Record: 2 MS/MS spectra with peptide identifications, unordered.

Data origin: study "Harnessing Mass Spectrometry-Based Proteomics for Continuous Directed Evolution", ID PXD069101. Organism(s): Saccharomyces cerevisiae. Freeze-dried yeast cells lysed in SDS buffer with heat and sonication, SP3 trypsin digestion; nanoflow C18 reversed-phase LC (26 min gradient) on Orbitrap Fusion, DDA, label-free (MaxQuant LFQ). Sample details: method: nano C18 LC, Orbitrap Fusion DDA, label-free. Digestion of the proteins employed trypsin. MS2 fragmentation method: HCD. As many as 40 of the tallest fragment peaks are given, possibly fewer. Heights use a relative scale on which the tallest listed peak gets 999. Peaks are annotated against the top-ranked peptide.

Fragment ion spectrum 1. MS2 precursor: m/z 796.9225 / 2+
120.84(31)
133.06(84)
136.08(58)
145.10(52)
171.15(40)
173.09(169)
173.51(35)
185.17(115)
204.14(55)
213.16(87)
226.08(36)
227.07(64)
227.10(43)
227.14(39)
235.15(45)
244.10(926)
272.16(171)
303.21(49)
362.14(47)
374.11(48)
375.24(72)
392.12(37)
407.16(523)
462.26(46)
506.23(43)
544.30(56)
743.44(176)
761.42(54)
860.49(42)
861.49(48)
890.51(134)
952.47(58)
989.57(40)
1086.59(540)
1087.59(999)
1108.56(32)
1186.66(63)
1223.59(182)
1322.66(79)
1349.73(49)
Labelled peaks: y2 at 204.14, y3 at 303.21, y7 at 743.44, y8 at 890.51, y9 at 989.57, b2 at 213.16, a2 at 185.17
Candidate sequences:
1. VLEDM(ox)VFPTEIVGK [good, 90%]
Theoretical neutral mass: 1591.8167 Da
Source protein: Small ribosomal subunit protein eS7B (RPS7B, P48164)
Location: 125-138
Observed mass: 1591.830 Da

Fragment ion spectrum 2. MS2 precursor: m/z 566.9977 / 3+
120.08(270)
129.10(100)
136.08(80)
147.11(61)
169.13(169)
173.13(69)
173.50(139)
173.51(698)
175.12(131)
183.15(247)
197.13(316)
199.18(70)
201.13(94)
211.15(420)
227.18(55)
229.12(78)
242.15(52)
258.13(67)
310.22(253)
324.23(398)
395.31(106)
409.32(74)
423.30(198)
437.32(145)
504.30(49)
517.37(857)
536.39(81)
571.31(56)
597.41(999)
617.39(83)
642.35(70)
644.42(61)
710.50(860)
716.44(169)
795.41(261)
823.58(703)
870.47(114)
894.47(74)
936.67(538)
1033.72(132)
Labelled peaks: y1 at 147.11, y8 at 716.44, b5 at 571.31, b6 at 642.35, b8 at 870.47, y1-18 at 129.10, y2-17 at 201.13
Candidate sequences:
1. DKDLVALDLGSLIAGAK [good, 90%]
Theoretical neutral mass: 1697.9564 Da
Source protein: Heat shock protein 78, mitochondrial (HSP78, P33416)
Location: 171-187
Observed mass: 1697.971 Da